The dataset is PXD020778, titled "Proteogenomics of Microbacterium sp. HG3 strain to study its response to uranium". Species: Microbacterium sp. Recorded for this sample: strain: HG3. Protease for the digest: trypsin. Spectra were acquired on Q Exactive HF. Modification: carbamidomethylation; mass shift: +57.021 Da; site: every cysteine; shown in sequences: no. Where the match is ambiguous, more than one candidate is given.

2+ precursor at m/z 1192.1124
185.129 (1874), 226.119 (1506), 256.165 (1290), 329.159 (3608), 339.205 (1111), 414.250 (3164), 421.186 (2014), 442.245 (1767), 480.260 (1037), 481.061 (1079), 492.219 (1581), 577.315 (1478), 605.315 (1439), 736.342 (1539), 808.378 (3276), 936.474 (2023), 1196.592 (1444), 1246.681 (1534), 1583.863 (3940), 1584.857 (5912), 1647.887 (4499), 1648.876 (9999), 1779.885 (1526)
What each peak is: y7 808.378, y8 936.474, y10 1196.592, y14 1647.887, b2 185.129, b3 256.165, b4 442.245, b5 605.315, b6 736.342, y14-CH4SO 1583.863, a4 414.250, a5 577.315, internal AAW 329.159, internal AWY 421.186, internal AAWY 492.219, y14-CH4SO 13C 1584.857
Likeliest peptide: IAAWYMPQIILM[Oxidation]KPDGTQYK [90%]
Mods: oxidation on M12
Chemical formula: C111H171N25O29S2
Monoisotopic mass: 2382.2116 Da
Mass error: -0.6 ppm
Explained intensity: 70%
Bond coverage: 8 of 19
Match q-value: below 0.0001